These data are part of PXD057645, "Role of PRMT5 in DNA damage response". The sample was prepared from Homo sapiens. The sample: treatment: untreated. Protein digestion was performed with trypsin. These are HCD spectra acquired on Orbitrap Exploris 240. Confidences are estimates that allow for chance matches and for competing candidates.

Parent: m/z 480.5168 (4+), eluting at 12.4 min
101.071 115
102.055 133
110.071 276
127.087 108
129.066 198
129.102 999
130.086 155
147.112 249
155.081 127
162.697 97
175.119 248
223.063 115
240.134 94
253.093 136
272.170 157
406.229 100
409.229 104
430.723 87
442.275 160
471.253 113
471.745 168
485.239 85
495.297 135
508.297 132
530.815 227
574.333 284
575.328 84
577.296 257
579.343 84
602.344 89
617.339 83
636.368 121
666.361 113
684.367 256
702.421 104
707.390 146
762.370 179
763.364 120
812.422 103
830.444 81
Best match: AGGPPKKGKPAAPGGAGNTGTK (90%)
PTMs: none
Monoisotopic mass: 1918.0385 Da
Backbone bonds with an ion: 9 of 21
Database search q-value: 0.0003
Protein: Cytoskeleton-associated protein 5 (CKAP5, Q14008)
Species: Homo sapiens
Peak identities:
ion	m/z
y1	147.112
y4	406.229
y6	577.296
y9	762.370
y16(3+)	471.253
b2	129.066
b11(2+)	495.297
b12(2+)	530.815
b13(2+)	579.343
b15(2+)	636.368
y1-18	129.102
y1-17	130.086
a2	101.071
internal-PAA	240.134